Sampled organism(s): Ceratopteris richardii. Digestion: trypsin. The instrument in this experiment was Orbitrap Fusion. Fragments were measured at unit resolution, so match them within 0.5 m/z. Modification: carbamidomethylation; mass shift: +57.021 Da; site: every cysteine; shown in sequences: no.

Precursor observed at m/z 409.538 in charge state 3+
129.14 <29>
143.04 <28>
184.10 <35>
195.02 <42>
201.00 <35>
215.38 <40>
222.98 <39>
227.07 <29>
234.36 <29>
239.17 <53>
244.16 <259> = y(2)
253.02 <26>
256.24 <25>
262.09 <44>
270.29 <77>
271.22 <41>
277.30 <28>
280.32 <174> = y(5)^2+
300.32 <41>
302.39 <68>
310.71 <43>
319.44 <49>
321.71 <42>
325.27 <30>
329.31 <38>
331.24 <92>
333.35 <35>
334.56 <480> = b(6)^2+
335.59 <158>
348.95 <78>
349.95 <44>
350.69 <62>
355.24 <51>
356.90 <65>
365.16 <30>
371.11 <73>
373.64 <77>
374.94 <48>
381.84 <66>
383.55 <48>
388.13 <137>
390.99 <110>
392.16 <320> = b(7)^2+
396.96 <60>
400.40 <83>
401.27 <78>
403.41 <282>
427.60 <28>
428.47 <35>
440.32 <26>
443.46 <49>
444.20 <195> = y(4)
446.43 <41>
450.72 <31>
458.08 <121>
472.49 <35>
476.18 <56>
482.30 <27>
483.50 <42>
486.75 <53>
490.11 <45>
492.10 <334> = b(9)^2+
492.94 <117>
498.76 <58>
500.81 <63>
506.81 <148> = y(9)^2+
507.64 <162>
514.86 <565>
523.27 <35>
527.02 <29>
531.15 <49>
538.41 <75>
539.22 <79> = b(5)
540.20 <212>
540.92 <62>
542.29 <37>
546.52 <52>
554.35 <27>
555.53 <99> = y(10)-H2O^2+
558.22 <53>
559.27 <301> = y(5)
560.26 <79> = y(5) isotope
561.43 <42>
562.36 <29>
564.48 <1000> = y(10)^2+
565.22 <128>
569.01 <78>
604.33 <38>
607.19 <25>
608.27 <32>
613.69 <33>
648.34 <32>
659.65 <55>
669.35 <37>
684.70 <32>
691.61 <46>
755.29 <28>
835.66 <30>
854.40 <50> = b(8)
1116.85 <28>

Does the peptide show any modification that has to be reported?
No reportable modification.

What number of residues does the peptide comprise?
A total of 11 residues.

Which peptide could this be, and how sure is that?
{"VDRPAEDAEPK": "99%"}

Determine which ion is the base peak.
m/z: 564.48 | Ion: y(10)^2+ | Description: the last 10 residues (DRPAEDAEPK), charge 2+

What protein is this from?
Small ribosomal subunit protein eS1 (KP509_32G043000, A0A8T2QV34), residues 243 to 253.